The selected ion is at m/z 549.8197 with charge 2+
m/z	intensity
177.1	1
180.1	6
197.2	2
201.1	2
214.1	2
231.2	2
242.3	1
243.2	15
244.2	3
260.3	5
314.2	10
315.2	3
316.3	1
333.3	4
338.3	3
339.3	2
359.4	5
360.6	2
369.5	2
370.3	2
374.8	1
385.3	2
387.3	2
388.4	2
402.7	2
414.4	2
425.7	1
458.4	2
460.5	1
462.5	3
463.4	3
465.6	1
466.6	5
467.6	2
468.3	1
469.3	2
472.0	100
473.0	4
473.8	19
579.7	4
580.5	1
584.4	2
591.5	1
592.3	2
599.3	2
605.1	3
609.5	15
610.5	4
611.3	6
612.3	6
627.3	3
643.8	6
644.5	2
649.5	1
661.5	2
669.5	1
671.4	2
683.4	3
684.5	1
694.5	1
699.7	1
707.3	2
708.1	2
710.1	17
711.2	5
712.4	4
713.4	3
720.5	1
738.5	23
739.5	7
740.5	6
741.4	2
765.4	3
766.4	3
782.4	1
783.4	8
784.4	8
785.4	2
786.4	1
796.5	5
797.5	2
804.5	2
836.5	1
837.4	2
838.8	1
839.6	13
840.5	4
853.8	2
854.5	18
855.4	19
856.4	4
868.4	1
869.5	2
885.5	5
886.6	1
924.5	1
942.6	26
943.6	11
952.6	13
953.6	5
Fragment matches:
- 260.3: y2 +LK
- 359.4: y3 +V
- 609.5: y5 +HL
- 738.5: y6 +E
- 885.5: y7 +F
- 942.6: y8 +G
- 472.0: y8²⁺
- 627.3: b6
- 314.2: b6²⁺
- 740.5: b7 +L
- 839.6: b8 +V
- 952.6: b9 +L
- 243.2: y2-NH3
- 333.3: a4
- 610.5: y5 iso1
- 739.5: y6 iso1
- 741.4: b7 iso1
- 840.5: b8 iso1
- 886.6: y7 iso1
- 943.6: y8 iso1
- 953.6: b9 iso1
Call: GVGFEHLVLK (0.99)
Formula: C52H83N13O13; Error: +1.4 ppm; Explained intensity: 52%; Observed mass: 1097.625 Da

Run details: Conditions of this sample: organism: Bdellovibrio bacteriovorus; material: cells; extract: sucrose gradient top fraction (soluble cytosolic proteins); method: LTQ Orbitrap Velos, CID, 120 min stepped gradient. Protein cleavage by trypsin. Precursor fragmentation: CID. Fragment m/z values are accurate only to about 0.5.